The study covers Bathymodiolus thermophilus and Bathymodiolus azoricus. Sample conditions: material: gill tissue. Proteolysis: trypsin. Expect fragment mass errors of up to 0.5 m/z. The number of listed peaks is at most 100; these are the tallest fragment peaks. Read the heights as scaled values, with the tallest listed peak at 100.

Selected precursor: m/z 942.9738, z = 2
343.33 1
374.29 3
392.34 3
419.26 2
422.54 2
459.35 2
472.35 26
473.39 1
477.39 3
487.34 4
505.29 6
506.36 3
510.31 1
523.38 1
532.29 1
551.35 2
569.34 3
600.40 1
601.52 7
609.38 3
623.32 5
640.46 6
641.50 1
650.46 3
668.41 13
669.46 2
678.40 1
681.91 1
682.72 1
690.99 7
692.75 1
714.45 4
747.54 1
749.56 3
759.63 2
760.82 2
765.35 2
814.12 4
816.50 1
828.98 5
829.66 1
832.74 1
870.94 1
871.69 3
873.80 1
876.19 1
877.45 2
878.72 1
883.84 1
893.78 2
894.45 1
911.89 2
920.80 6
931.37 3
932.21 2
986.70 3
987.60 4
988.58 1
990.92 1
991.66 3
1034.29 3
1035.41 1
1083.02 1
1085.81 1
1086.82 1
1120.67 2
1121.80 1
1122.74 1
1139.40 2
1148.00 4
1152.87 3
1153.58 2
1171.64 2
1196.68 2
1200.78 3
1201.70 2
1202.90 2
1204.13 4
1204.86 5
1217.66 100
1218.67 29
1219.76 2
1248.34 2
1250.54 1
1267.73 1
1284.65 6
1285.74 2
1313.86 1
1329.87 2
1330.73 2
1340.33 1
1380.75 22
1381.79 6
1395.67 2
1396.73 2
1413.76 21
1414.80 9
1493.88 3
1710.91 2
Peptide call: EVYLYPENYLEPSLR
Estimated confidence: 99%
Chemical formula: C88H129N19O27; Precursor mass error: +1.3 ppm; Explained intensity: 69%; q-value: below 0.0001; Precursor neutral mass: 1883.933 Da; Stretches of unproven order: E1-V2, N8-Y9, P12-L14
Explained peaks: 374.29: b3-H2O, 392.34: b3, 472.35: y4, 473.39: y4 M+1, 477.39: a4, 487.34: b4-H2O, 505.29: b4, 601.52: y5, 609.38: y10 2+, 640.46: a5, 650.46: b5-H2O, 668.41: b5, 669.46: b5 M+1, 690.99: y11 2+, 714.45: y6, 828.98: y13 2+, 991.66: y8, 1120.67: y9, 1121.80: y9 M+1, 1153.58: b9-H2O, 1217.66: y10, 1218.67: y10 M+1, 1284.65: b10, 1285.74: b10 M+1, 1380.75: y11, 1381.79: y11 M+1, 1396.73: b11-NH3, 1413.76: b11, 1414.80: b11 M+1, 1710.91: b14